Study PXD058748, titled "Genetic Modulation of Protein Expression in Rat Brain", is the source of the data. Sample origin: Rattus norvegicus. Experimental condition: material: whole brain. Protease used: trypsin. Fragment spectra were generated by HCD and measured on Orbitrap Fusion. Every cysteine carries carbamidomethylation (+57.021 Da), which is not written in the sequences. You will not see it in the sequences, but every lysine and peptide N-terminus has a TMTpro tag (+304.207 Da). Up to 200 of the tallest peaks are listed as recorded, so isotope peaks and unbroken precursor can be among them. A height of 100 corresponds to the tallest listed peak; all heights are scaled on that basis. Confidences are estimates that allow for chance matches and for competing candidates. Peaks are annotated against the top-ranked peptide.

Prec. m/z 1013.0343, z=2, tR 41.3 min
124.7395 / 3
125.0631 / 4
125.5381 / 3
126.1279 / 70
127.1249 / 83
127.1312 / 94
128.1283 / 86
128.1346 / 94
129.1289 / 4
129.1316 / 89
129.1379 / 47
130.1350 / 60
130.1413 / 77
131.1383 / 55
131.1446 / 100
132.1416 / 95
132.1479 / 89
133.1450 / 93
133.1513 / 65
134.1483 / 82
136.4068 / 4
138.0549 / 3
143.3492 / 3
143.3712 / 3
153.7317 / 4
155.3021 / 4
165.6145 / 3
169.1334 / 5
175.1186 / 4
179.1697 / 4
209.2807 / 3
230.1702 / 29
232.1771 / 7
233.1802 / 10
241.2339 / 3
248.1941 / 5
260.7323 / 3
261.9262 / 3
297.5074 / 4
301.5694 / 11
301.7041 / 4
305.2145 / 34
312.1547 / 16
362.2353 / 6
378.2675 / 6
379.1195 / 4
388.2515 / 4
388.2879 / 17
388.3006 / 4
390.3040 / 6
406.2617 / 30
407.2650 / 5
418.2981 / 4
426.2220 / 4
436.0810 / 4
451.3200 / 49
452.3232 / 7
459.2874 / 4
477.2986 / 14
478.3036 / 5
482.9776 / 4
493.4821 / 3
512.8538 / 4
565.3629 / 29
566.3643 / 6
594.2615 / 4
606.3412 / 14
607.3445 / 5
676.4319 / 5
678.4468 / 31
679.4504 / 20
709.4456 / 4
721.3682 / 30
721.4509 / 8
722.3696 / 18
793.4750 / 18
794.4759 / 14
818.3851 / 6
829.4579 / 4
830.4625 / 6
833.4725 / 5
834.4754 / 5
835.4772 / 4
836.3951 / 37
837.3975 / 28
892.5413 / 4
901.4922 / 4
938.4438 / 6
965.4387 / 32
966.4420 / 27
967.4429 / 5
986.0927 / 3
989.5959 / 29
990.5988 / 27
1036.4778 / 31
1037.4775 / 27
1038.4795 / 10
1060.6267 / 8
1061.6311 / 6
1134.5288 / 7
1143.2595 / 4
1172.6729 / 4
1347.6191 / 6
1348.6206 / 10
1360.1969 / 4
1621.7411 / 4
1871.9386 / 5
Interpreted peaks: 126.1279 (reporter ion), 127.1249 (reporter ion), 127.1312 (reporter ion), 128.1283 (reporter ion), 128.1346 (reporter ion), 129.1289 (reporter ion), 129.1316 (reporter ion), 129.1379 (reporter ion), 130.1350 (reporter ion), 130.1413 (reporter ion), 131.1383 (reporter ion), 131.1446 (reporter ion), 132.1416 (reporter ion), 132.1479 (reporter ion), 133.1450 (reporter ion), 133.1513 (reporter ion), 134.1483 (reporter ion), 305.2145 (whole tag), 312.1547 (internal PVD), 378.2675 (a1), 406.2617 (b1), 407.2650 (b1 iso1), 451.3200 (y1), 452.3232 (y1 iso1), 459.2874 (b2-H2O), 477.2986 (b2), 478.3036 (b2 iso1), 565.3629 (y2), 566.3643 (y2 iso1), 606.3412 (b3), 607.3445 (b3 iso1), 678.4468 (y3), 679.4504 (y3 iso1), 721.3682 (b4), 722.3696 (b4 iso1), 793.4750 (y4), 794.4759 (y4 iso1), 818.3851 (b5-H2O), 836.3951 (b5), 837.3975 (b5 iso1), 892.5413 (y5), 965.4387 (b6), 966.4420 (b6 iso1), 967.4429 (b6 iso2), 989.5959 (y6), 990.5988 (y6 iso1), 1036.4778 (b7), 1037.4775 (b7 iso1), 1038.4795 (b7 iso2), 1060.6267 (y7), 1061.6311 (y7 iso1), 1347.6191 (b10), 1348.6206 (b10 iso1)
Putative peptide: TAEDDEAPVDLNK
Estimated probability: 0.99
Mods: only the fixed ones
Theoretical neutral mass: 2024.0559 Da
Precursor mass error: -0.9 ppm
Bond coverage: 12 of 12
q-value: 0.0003
Protein match: Phosphatidylinositol 4-phosphate 3-kinase C2 domain-containing subunit alpha (Pik3c2a, D3ZTF6)
Residues: 522-534
Species: Rattus norvegicus
Neutral mass: 2024.054 Da
Order not shown by the fragments: none